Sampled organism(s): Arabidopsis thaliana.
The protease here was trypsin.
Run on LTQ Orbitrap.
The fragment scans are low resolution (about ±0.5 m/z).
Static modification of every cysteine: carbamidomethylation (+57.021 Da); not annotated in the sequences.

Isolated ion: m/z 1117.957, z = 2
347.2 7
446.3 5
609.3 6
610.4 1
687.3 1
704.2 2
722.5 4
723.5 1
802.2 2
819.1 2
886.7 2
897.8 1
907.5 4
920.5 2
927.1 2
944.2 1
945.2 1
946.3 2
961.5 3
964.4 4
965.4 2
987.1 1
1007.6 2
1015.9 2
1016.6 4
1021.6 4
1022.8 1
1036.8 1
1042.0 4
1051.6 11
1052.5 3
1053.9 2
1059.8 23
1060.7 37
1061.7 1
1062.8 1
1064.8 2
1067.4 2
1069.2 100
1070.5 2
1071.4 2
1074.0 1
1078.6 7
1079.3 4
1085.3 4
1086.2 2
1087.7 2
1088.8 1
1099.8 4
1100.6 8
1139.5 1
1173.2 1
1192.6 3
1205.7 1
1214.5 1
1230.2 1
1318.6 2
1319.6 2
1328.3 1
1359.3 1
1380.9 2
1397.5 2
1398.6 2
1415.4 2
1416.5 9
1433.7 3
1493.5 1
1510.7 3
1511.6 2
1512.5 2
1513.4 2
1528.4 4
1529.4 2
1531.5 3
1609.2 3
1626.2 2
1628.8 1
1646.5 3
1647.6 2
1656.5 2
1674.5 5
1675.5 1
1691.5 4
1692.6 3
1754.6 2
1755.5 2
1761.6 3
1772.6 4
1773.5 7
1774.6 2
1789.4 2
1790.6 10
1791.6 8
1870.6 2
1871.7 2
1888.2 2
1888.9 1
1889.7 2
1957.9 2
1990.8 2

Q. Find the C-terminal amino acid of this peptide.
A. Lysine (K)

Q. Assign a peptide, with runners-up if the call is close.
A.
- NTEEDDDGS[Phospho]NGGGGQLYVSLK [0.99]

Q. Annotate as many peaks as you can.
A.
* 347.2 = y3
* 446.3 = y4
* 609.3 = y5
* 722.5 = y6
* 907.5 = y8
* 1021.6 = y10
* 1078.6 = y11
* 1192.6 = y12
* 1416.5 = y14
* 1060.7 = y20++
* 819.1 = b7
* 1318.6 = y14-H3PO4
* 1433.7 = y15-H3PO4
* 961.5 = y19-H3PO4++
* 1415.4 = b15-H3PO4
* 1528.4 = b16-H3PO4
* 1691.5 = b17-H3PO4
* 1772.6 = b17-NH3
* 1790.6 = b18-H3PO4
* 1990.8 = b20-H3PO4
* 1069.2 = parent-H3PO4++
* 610.4 = y5 13C
* 723.5 = y6 13C
* 1022.8 = y10 13C
* 1319.6 = y14-H3PO4 13C
* 1529.4 = b16-H3PO4 13C
* 1692.6 = b17-H3PO4 13C
* 1791.6 = b18-H3PO4 13C

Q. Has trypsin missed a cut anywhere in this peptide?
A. No missed cleavages.